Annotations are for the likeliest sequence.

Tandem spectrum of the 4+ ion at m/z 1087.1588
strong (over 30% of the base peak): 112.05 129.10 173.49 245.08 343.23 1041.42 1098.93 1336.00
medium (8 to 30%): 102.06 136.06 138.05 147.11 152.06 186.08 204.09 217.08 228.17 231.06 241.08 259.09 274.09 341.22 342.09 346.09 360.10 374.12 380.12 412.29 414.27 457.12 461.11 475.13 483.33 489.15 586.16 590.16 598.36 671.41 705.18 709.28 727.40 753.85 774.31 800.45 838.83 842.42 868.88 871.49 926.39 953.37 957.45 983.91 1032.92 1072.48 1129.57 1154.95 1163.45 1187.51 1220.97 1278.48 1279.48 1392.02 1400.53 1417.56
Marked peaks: 147.11 y1+ +K; 343.23 y3+ +PV; 414.27 y4+ +A; 671.41 y6+ +EK; 800.45 y7+ +E; 871.49 y8+ +A; 1129.57 y10+ +EE; 753.85 y13++ +FDD; 868.88 y15++ +DD; 926.39 y16++ +D; 983.91 y17++ +D; 1041.42 y18++ +D; 1098.93 y19++ +D; 1163.45 y20++ +E; 1220.97 y21++ +D; 1278.48 y22++ +D; 1336.00 y23++ +D; 1400.53 y24++ +E; 228.17 b2+ +VK; 412.29 b4+ +LA; 483.33 b5+ +A; 598.36 b6+ +D; 727.40 b7+ +E; 842.42 b8+ +D; 957.45 b9+ +D; 1072.48 b10+ +D; 1187.51 b11+ +D; 1417.56 b13+ +DD; 709.28 b13++; 129.10 y1-H2O+; 1032.92 y18-NH3++; 1154.95 y20-NH3++; 1392.02 y24-NH3++; 217.08 int(DE-CO); 231.06 int(DD); 241.08 int(EE-H2O); 245.08 int(DE); 259.09 int(EE); 342.09 int(DED-H2O); 346.09 int(DDD); 360.10 int(DED); 374.12 int(DEE); 461.11 int(DDDD); 475.13 int(DEDD); 489.15 int(DDEE); 102.06 Imm-E
Rank 1: VKLAADEDDDDDDEEDDDEDDDDDDFDDEEAEEKAPVK (99%)
Mods: none
Chemical formula: C172H249N41O91
Matched intensity: 68%
Backbone bonds with an ion: 28 of 37
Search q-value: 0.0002
Protein: Nucleophosmin (NPM1, P06748)
Residues: 156-193
Species: Homo sapiens
Order not fixed by the main ion series: V1-K2, L3-A4, F26-D28, E33-K34, P36-V37

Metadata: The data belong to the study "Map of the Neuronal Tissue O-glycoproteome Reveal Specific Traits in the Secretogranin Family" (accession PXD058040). The sample derives from Homo sapiens. Recorded for this sample: strain: SH-SY5Y; material: conditioned culture medium (secretome); genotype: wild type; medium: serum-free RPMI. Digested with trypsin. The mass spectrometer used was Orbitrap Fusion, with HCD as the fragmentation method.